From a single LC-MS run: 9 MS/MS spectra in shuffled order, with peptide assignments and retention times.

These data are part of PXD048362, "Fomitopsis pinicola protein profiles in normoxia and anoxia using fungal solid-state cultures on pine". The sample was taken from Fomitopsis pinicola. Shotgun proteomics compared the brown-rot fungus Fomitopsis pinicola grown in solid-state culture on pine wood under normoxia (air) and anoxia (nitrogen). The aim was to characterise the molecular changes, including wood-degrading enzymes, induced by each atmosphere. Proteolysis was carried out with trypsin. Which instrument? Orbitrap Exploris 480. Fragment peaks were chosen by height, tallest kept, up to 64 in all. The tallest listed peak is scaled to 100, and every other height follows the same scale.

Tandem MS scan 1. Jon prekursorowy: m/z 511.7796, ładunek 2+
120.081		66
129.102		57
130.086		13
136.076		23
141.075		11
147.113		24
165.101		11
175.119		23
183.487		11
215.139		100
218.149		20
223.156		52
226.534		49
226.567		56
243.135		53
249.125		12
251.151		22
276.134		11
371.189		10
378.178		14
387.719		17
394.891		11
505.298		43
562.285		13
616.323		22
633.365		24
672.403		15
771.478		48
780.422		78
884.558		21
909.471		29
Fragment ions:
* 147.113 = y(1)
* 218.149 = y(2)
* 505.298 = y(5)
* 633.365 = y(6)
* 780.422 = y(7)
* 909.471 = y(8)
* 243.135 = b(2)
* 129.102 = y(1)-H2O
* 130.086 = y(1)-NH3
* 616.323 = y(6)-NH3
* 215.139 = a(2)
* 276.134 = FQ internal
* 120.081 = Imm-F
Candidates, best first:
1. LEFQSSLAK (firm, 99%)
RT: 40.5 min

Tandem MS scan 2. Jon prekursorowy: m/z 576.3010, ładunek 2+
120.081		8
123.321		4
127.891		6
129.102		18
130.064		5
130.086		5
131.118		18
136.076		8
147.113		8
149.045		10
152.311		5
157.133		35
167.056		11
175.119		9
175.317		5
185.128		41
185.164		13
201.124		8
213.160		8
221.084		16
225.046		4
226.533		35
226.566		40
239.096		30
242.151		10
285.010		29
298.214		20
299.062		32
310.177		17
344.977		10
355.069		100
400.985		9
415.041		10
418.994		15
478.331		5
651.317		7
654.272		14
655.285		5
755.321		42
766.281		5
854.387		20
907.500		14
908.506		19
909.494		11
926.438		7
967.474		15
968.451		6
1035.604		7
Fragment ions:
* 147.113 = y(1)
* 310.177 = y(2)
* 654.272 = y(6)
* 755.321 = y(7)
* 854.387 = y(8)
* 967.474 = y(9)
* 185.128 = b(2)
* 298.214 = b(3)
* 129.102 = y(1)-H2O
* 130.086 = y(1)-NH3
* 157.133 = a(2)
* 136.076 = Imm-Y
Candidates, best first:
1. ALLVTGGDDYK (firm, 99%)
RT: 41.4 min

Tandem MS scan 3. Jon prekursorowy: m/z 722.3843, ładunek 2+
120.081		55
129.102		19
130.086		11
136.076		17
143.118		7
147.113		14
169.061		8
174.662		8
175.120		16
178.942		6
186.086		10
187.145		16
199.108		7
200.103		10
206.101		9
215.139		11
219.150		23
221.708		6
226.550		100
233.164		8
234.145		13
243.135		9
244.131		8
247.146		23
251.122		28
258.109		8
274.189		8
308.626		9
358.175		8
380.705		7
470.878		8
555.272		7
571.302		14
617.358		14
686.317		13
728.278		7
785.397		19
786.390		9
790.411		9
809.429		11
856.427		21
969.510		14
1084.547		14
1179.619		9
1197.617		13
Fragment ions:
* 175.120 = y(1)
* 571.302 = y(6)
* 686.317 = y(7)
* 785.397 = y(8)
* 856.427 = y(9)
* 969.510 = y(10)
* 1084.547 = y(11)
* 1197.617 = y(12)
* 247.146 = b(2)
* 1179.619 = y(12)-H2O
* 219.150 = a(2)
* 120.081 = Imm-F
Candidates, best first:
1. VFLDIAVDGNPAGR (firm, 99%)
RT: 71.7 min

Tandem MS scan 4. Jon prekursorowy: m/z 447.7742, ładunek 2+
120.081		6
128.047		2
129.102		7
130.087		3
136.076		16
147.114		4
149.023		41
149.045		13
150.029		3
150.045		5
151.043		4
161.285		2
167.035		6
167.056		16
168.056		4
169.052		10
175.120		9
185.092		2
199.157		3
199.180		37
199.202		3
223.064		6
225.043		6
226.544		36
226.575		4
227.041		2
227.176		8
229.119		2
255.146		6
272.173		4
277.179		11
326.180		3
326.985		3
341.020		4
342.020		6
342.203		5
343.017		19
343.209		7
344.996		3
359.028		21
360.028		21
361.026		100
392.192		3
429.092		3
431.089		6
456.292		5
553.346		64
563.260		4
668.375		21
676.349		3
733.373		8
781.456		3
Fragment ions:
* 175.120 = y(1)
* 272.173 = y(2)
* 343.209 = y(3)
* 456.292 = y(4)
* 553.346 = y(5)
* 277.179 = y(5)^2+
* 668.375 = y(6)
* 781.456 = y(7)
* 227.176 = b(2)
* 342.203 = b(3)
* 255.146 = y(2)-NH3
* 326.180 = y(3)-NH3
* 199.180 = a(2)
Candidates, best first:
1. IIDPIAPR (firm, 99%)
RT: 43.2 min

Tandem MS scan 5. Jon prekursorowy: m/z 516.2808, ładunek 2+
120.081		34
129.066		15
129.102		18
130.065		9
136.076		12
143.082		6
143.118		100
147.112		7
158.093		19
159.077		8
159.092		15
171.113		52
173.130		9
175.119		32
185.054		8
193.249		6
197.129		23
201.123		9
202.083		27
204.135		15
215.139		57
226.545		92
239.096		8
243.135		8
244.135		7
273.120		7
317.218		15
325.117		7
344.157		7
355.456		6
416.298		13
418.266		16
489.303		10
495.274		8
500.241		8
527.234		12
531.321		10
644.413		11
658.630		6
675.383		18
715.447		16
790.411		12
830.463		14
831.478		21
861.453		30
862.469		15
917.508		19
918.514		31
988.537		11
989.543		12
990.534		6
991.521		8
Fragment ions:
* 147.112 = y(1)
* 204.135 = y(2)
* 317.218 = y(3)
* 418.266 = y(4)
* 489.303 = y(5)
* 675.383 = y(6)
* 790.411 = y(7)
* 861.453 = y(8)
* 171.113 = b(2)
* 129.102 = y(1)-H2O
* 143.118 = a(2)
* 159.092 = Imm-W
Candidates, best first:
1. AVADWATLGK (firm, 99%)
RT: 54.0 min

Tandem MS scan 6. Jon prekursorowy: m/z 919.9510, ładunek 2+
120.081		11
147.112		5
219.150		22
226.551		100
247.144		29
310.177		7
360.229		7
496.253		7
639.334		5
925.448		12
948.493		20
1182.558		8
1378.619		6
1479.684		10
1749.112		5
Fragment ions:
* 147.112 = y(1)
* 310.177 = y(2)
* 496.253 = y(3)
* 948.493 = y(7)
* 1378.619 = y(11)
* 1479.684 = y(12)
* 247.144 = b(2)
* 360.229 = b(3)
* 219.150 = a(2)
* 120.081 = Imm-F
Candidates, best first:
1. VFLTADEDPNQLWYK (firm, 99%)
RT: 80.2 min

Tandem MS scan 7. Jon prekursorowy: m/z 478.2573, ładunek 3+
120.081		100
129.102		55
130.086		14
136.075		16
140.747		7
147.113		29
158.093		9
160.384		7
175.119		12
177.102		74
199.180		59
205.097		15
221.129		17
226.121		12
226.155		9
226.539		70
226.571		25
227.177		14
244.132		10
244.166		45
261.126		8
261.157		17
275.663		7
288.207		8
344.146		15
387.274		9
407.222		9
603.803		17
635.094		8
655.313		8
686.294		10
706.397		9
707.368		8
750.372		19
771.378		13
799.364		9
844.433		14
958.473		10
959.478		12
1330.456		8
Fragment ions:
* 147.113 = y(1)
* 261.157 = y(2)
* 707.368 = y(6)
* 844.433 = y(7)
* 958.473 = y(8)
* 603.803 = y(10)^2+
* 227.177 = b(2)
* 129.102 = y(1)-H2O
* 130.086 = y(1)-NH3
* 244.132 = y(2)-NH3
* 199.180 = a(2)
* 120.081 = Imm-F
* 959.478 = y(8) M+1
Candidates, best first:
1. IITFNHEGIFNK (firm, 99%)
RT: 52.3 min

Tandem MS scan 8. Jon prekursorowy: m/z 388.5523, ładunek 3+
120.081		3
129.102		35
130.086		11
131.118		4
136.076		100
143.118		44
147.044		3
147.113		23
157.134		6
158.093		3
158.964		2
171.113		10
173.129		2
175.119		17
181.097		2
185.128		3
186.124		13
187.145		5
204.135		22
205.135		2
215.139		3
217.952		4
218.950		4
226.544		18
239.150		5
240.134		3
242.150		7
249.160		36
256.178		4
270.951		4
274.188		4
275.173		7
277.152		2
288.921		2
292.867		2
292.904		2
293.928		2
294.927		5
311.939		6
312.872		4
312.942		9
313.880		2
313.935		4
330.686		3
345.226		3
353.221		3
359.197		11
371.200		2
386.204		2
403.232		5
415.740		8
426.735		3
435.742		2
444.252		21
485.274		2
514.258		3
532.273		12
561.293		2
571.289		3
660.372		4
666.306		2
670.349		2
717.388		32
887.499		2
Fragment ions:
* 147.113 = y(1)
* 275.173 = y(3)
* 403.232 = y(4)
* 532.273 = y(5)
* 660.372 = y(6)
* 330.686 = y(6)^2+
* 717.388 = y(7)
* 359.197 = y(7)^2+
* 415.740 = y(8)^2+
* 887.499 = y(9)
* 444.252 = y(9)^2+
* 277.152 = b(2)
* 129.102 = y(1)-H2O
* 130.086 = y(1)-NH3
* 386.204 = y(4)-NH3
* 514.258 = y(5)-H2O
* 435.742 = y(9)-NH3^2+
* 249.160 = a(2)
* 143.118 = IG-CO internal
* 171.113 = IG internal
* 186.124 = GK internal
* 136.076 = Imm-Y
Candidates, best first:
1. YIGLGKEQGAK (firm, 98%)
RT: 18.6 min

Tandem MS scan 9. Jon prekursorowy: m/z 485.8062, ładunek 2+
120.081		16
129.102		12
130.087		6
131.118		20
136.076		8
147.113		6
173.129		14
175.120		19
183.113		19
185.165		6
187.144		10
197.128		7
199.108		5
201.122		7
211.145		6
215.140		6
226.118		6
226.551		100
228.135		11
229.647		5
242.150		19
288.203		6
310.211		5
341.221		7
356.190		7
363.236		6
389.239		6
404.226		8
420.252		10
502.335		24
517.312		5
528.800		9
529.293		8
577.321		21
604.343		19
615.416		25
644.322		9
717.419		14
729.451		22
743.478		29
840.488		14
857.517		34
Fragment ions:
* 175.120 = y(1)
* 288.203 = y(2)
* 502.335 = y(4)
* 615.416 = y(5)
* 743.478 = y(6)
* 857.517 = y(7)
* 228.135 = b(2)
* 356.190 = b(3)
* 363.236 = y(6)-H2O^2+
* 840.488 = y(7)-NH3
* 420.252 = y(7)-H2O^2+
Candidates, best first:
1. INQLTILR (firm, 99%)
RT: 49.3 min